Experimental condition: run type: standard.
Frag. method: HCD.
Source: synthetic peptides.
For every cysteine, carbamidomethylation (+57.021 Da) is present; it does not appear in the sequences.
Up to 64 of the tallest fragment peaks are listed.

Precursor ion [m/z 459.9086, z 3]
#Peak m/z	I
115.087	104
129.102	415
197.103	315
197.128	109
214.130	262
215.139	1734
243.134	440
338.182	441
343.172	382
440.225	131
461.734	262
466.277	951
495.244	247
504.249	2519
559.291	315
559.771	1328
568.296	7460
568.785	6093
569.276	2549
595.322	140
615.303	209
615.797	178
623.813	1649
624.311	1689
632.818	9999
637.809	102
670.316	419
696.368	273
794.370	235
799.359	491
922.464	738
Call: LEGRPETEYRK (secure)
Modified residues: none; Molecular formula: C59H96N18O20; Calculated mass: 1376.7048 Da
Peak identities: 129.102 is y1-H2O; 214.130 is internal GR; 215.139 is a2; 243.134 is b2; 343.172 is internal EGR; 440.225 is internal EGRP; 461.734 is y7 2+; 466.277 is y3; 559.291 is y9-H2O 2+; 568.296 is y9 2+; 595.322 is y4; 623.813 is y10-H2O 2+; 624.311 is y10-NH3 2+; 632.818 is y10 2+; 696.368 is y5; 922.464 is y7